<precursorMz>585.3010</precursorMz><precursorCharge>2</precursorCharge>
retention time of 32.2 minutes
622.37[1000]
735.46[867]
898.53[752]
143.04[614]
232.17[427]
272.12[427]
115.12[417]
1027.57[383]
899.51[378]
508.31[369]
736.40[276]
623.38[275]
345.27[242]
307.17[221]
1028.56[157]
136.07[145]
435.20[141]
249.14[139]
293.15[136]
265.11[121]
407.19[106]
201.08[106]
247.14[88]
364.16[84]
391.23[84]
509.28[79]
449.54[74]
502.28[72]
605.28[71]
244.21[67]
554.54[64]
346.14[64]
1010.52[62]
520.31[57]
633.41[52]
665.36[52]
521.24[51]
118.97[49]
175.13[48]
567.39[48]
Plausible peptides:
* AAEYLNYIGR [near certain, 99%]
Modifications: none
Elemental formula: C53H80N14O16
Calculated monoisotopic mass: 1168.5877 Da
Mass error: -0.2 ppm
Intensity explained: 83%
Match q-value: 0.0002
From protein: Tetratricopeptide TPR_2 (Ccel_1448, B8I1X6)
Organism: Ruminiclostridium cellulolyticum
Peaks accounted for: a2 (115.12), Y immonium (136.07), b2 (143.04), y1 (175.13), y2 (232.17), a3 (244.21), b3 (272.12), y3 (345.27), a4 (407.19), b4 (435.20), y4 (508.31), y4 13C (509.28), a5 (520.31), y5-NH3 (605.28), y5 (622.37), y5 13C (623.38), y6 (735.46), y6 13C (736.40), y7 (898.53), y7 13C (899.51), y8-NH3 (1010.52), y8 (1027.57), y8 13C (1028.56)

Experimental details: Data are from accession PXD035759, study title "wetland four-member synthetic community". Recorded for this sample: organism: Ruminiclostridium cellulolyticum + Desulfovibrio vulgaris + Methanospirillum hungatei + Methanosaeta concilii; strain: H10 + Hildenborough + JF-1 + GP6; material: cells (quad-culture cell pellet); medium: modified VM medium with 10 g/L cellulose. Proteins were digested with trypsin. Which instrument and fragmentation? LTQ Orbitrap Elite and HCD. Fragment tolerance: 0.5 m/z.